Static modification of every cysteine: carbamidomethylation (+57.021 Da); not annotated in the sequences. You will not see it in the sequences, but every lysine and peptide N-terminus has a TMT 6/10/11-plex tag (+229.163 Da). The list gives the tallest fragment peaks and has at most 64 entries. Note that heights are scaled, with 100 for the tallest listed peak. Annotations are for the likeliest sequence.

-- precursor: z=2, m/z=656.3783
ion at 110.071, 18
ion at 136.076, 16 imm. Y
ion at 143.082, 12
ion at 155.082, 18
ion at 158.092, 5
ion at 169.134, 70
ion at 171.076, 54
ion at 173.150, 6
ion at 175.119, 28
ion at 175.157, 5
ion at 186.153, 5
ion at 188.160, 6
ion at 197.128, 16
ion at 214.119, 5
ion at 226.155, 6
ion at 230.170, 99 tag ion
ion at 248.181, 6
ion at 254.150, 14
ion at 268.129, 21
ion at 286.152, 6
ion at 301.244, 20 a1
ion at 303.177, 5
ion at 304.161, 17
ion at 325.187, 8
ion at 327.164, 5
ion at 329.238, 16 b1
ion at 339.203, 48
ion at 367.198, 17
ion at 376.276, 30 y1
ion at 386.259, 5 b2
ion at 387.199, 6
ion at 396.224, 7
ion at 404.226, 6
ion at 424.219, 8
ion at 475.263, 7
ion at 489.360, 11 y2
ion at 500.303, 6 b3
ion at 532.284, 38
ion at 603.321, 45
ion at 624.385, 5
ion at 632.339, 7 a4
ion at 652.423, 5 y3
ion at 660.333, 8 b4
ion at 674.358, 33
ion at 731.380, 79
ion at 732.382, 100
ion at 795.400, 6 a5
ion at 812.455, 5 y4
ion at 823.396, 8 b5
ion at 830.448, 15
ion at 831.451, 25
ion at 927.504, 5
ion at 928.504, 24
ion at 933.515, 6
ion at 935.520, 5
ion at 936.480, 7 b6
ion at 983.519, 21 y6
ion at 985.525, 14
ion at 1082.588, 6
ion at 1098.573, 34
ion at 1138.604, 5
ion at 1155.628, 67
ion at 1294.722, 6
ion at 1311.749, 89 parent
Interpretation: VGNCYLK
Conf.: high
PTMs: only the fixed ones; Calculated monoisotopic mass: 1310.7422 Da; Bonds covered: 6 of 6

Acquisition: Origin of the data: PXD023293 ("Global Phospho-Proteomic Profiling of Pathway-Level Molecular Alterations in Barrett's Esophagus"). Sample from Homo sapiens. Sample conditions: material: esophageal biopsy; multiplexed: Barrett's esophagus, paired adjacent normal and non-Barrett's control biopsies. The proteins were cleaved with trypsin. MS instrument: Q Exactive HF-X. The peak lists were processed by MaxQuant, which moves fragments of known charge to their 1+ m/z.